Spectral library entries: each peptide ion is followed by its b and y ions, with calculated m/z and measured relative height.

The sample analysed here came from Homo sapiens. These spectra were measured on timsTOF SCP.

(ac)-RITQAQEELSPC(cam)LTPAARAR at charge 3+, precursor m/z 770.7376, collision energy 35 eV
mass 271.16, height 743, label b(4)^2
mass 321.20, height 931, label y(6)^2
mass 541.31, height 1000, label b(4)
mass 556.29, height 757, label b(9)^2
mass 641.38, height 639, label y(6)
mass 1015.55, height 639, label y(9)
mass 1068.55, height 653, label b(19)^2
mass 1111.57, height 528, label b(9)
mass 1112.60, height 500, label y(10)

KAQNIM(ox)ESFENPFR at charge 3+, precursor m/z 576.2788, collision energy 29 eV
mass 328.20, height 923, label b(3)
mass 351.68, height 803, label b(6)^2
mass 405.20, height 915, label y(6)^2
mass 416.21, height 837, label b(7)^2
mass 419.24, height 607, label y(3)
mass 442.24, height 897, label b(4)
mass 513.24, height 803, label y(8)^2
mass 533.28, height 854, label y(4)
mass 555.32, height 1000, label b(5)
mass 586.76, height 846, label y(9)^2
mass 662.33, height 837, label y(5)
mass 702.36, height 735, label b(6)
mass 809.39, height 581, label y(6)
mass 831.40, height 1000, label b(7)
mass 896.43, height 590, label y(7)
mass 1025.47, height 436, label y(8)

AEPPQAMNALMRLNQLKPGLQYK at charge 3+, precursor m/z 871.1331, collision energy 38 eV
mass 395.19, height 391, label b(4)
mass 594.29, height 896, label b(6)
mass 705.39, height 887, label y(6)
mass 833.49, height 878, label y(7)
mass 839.37, height 800, label b(8)
mass 944.04, height 348, label y(16)^2
mass 954.00, height 739, label b(17)^2
mass 1009.56, height 696, label y(17)^2
mass 1045.07, height 1000, label y(18)^2
mass 1157.63, height 765, label y(20)^2
mass 1206.16, height 965, label y(21)^2
mass 1301.76, height 78, label y(11)

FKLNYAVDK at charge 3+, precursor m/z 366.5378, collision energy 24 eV
mass 262.14, height 812, label y(2)
mass 276.17, height 667, label b(2)
mass 361.21, height 797, label y(3)
mass 432.25, height 493, label y(4)
mass 503.30, height 1000, label b(4)
mass 595.31, height 471, label y(5)
mass 666.36, height 515, label b(5)

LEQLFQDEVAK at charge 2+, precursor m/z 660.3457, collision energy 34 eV
mass 243.13, height 478, label b(2)
mass 371.19, height 1000, label b(3)
mass 446.26, height 263, label y(4)
mass 484.28, height 200, label b(4)
mass 561.29, height 236, label y(5)
mass 631.34, height 311, label b(5)
mass 689.35, height 427, label y(6)
mass 836.41, height 594, label y(7)
mass 874.43, height 131, label b(7)
mass 949.50, height 233, label y(8)
mass 1003.47, height 149, label b(8)
mass 1077.56, height 504, label y(9)

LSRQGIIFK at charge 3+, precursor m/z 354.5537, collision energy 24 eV
mass 294.18, height 313, label y(2)
mass 407.27, height 182, label y(3)
mass 474.78, height 360, label y(8)^2
mass 485.28, height 327, label b(4)
mass 542.30, height 1000, label b(5)
mass 577.37, height 155, label y(5)
mass 655.39, height 387, label b(6)
mass 705.43, height 182, label y(6)

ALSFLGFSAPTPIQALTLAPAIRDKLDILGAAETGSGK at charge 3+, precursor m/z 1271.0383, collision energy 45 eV
mass 419.23, height 263, label b(4)
mass 532.31, height 460, label b(5)
mass 720.35, height 161, label y(8)
mass 736.40, height 569, label b(7)
mass 777.37, height 394, label y(9)
mass 823.43, height 255, label b(8)
mass 894.47, height 1000, label b(9)
mass 992.05, height 409, label y(20)^2
mass 1003.54, height 328, label y(11)
mass 1048.59, height 781, label y(21)^2
mass 1099.11, height 453, label y(22)^2
mass 1459.32, height 503, label y(29)^2
mass 1630.88, height 66, label y(16)

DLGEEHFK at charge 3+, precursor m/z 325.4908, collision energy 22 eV
mass 294.18, height 1000, label y(2)
mass 373.68, height 542, label y(6)^2
mass 415.18, height 637, label b(4)
mass 431.24, height 109, label y(3)
mass 560.28, height 354, label y(4)
mass 746.35, height 288, label y(6)

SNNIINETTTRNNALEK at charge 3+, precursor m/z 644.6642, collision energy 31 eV
mass 276.16, height 354, label y(2)
mass 316.13, height 467, label b(3)
mass 389.24, height 395, label y(3)
mass 429.21, height 246, label b(4)
mass 460.28, height 30, label y(4)
mass 542.29, height 188, label b(5)
mass 574.31, height 180, label y(10)^2
mass 638.83, height 204, label y(11)^2
mass 695.85, height 409, label y(12)^2
mass 752.39, height 1000, label y(13)^2
mass 808.93, height 356, label y(14)^2
mass 865.96, height 343, label y(15)^2
mass 945.51, height 235, label y(8)
mass 1046.56, height 91, label y(9)

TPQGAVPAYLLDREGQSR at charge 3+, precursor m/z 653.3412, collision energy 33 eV
mass 327.17, height 275, label b(3)
mass 366.69, height 262, label y(6)^2
mass 384.19, height 182, label b(4)
mass 447.23, height 205, label y(4)
mass 455.22, height 161, label b(5)
mass 537.29, height 313, label y(9)^2
mass 554.29, height 159, label b(6)
mass 618.82, height 172, label y(10)^2
mass 654.34, height 333, label y(11)^2
mass 702.87, height 1000, label y(12)^2
mass 732.37, height 205, label y(6)
mass 752.40, height 147, label y(13)^2
mass 787.92, height 465, label y(14)^2
mass 816.43, height 369, label y(15)^2
mass 880.46, height 306, label y(16)^2
mass 928.98, height 191, label y(17)^2

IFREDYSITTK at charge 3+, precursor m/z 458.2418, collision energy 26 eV
mass 248.16, height 201, label y(2)
mass 349.21, height 336, label y(3)
mass 356.70, height 389, label y(6)^2
mass 456.22, height 354, label b(7)^2
mass 462.29, height 120, label y(4)
mass 546.30, height 239, label b(4)
mass 549.32, height 346, label y(5)
mass 556.78, height 323, label y(9)^2
mass 563.28, height 313, label b(9)^2
mass 630.32, height 1000, label y(10)^2
mass 661.33, height 364, label b(5)
mass 712.39, height 242, label y(6)
mass 824.39, height 79, label b(6)
mass 911.43, height 333, label b(7)

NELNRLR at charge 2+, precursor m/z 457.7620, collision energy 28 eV
mass 244.09, height 1000, label b(2)
mass 288.20, height 898, label y(2)
mass 558.35, height 657, label y(4)
mass 627.32, height 643, label b(5)
mass 671.43, height 489, label y(5)
mass 740.40, height 788, label b(6)

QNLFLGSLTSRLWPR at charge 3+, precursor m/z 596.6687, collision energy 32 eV
mass 356.19, height 869, label b(3)
mass 503.26, height 518, label b(4)
mass 586.83, height 1000, label y(10)^2
mass 643.37, height 658, label y(11)^2
mass 716.91, height 807, label y(12)^2
mass 773.45, height 588, label y(13)^2
mass 830.47, height 807, label y(14)^2